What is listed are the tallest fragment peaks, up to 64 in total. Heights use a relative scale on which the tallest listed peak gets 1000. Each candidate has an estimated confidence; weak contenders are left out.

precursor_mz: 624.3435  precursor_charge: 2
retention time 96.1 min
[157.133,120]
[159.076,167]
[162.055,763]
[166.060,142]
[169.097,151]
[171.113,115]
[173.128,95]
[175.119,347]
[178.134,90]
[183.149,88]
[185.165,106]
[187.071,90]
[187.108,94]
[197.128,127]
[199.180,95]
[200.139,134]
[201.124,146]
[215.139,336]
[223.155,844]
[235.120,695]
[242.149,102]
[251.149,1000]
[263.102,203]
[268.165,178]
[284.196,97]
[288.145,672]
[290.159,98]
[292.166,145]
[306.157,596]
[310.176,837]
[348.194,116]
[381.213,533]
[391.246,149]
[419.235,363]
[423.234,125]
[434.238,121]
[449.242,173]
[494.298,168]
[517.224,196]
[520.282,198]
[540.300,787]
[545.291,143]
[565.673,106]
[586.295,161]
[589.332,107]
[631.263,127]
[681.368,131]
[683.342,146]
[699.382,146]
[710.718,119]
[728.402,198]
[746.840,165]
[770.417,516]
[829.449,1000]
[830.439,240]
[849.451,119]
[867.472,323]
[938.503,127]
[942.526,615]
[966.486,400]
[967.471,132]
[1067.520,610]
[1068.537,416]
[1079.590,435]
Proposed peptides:
- APHLTAYLAYK, very strong
Modifications: none
Theoretical neutral mass: 1246.6710 Da
Share of listed intensity explained: 61%
Bonds covered: 7 of 10
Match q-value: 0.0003
Observed mass: 1246.672 Da
Residues the ladder does not order: A1-P2, A6-Y7, Y10-K11
Fragment annotation:
310.176	y2 +YK
381.213	y3 +A
494.298	y4 +L
728.402	y6 +AY
829.449	y7 +T
942.526	y8 +L
1079.590	y9 +H
540.300	y9²⁺
169.097	b2 +AP
306.157	b3 +H
419.235	b4 +L
520.282	b5 +T
867.472	b8 +AYL
434.238	b8²⁺
938.503	b9 +A
292.166	y2-H2O
288.145	b3-H2O
849.451	b8-H2O
391.246	a4
197.128	internal LT-H2O
215.139	internal LT
223.155	internal HL-CO
235.120	internal PH
251.149	internal HL
348.194	internal AYL
423.234	internal HLTA
449.242	internal LTAY

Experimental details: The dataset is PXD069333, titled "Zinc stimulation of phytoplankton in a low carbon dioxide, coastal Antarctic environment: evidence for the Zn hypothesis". For digestion, trypsin was used. The instrument used was Orbitrap Fusion.